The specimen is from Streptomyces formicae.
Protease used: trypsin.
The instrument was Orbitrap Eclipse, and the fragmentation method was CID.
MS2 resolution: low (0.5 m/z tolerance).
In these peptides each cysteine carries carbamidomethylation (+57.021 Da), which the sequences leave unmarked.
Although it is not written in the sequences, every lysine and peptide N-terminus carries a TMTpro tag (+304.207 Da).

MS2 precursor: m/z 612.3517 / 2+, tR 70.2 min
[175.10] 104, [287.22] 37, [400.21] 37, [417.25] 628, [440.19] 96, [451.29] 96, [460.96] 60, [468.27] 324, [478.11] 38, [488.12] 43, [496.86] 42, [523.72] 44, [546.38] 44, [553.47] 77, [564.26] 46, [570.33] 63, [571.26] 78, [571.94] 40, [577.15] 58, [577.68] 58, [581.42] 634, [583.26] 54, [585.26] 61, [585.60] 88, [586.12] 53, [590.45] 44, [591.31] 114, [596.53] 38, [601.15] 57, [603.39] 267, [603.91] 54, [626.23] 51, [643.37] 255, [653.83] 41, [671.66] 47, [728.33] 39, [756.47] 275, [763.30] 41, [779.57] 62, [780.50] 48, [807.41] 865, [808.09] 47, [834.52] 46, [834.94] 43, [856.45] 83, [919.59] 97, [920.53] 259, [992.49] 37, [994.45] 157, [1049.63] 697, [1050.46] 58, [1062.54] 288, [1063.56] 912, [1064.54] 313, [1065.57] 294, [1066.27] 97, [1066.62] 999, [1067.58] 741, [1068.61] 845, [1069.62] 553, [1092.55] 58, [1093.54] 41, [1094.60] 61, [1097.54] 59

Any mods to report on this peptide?
None to report.

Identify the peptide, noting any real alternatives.
YLPELER [99%]

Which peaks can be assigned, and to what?
175.10: y1, 417.25: y3, 546.38: y4, 643.37: y5, 756.47: y6, 468.27: b1, 581.42: b2, 807.41: b4, 920.53: b5, 1049.63: b6, 287.22: y2-NH3, 400.21: y3-NH3, 626.23: y5-NH3, 440.19: a1, 553.47: a2, 603.39: precursor-H2O++, 1050.46: b6 13C

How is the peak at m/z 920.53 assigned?
You are looking at b5 at m/z 920.53, which corresponds to the first 5 residues (YLPEL), charge 1+.

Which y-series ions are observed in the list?
y1, y3, y4, y5 and y6.